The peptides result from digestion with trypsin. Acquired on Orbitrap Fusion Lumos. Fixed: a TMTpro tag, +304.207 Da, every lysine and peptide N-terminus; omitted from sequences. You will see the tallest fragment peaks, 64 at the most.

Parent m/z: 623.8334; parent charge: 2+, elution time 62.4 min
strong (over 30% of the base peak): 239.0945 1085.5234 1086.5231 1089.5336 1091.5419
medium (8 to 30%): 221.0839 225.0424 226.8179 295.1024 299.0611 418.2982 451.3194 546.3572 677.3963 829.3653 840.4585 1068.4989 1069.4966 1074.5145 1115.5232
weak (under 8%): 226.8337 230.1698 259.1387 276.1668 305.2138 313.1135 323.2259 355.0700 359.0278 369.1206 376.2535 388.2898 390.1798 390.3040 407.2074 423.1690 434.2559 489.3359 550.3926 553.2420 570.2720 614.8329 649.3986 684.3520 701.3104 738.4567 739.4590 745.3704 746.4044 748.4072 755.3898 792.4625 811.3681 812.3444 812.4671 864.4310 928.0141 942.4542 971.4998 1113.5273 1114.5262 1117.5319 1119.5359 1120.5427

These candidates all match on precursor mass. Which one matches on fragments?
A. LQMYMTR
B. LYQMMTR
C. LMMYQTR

A, peptide LQMYMTR.

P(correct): 99%
Peak identities: 677.3963 [b3] | 546.3572 [b2] | 840.4585 [b4] | 418.2982 [b1] | 829.3653 [y6] | 259.1387 [y2-17] | 971.4998 [b5] | 305.2138 [whole tag] | 701.3104 [y5] | 276.1668 [y2] | 390.1798 [y3-17] | 570.2720 [y4] | 407.2074 [y3] | 812.4671 [a4] | 553.2420 [y4-17] | 390.3040 [a1] | 649.3986 [a3] | 614.8329 [p-18^2] | 812.3444 [y6-17]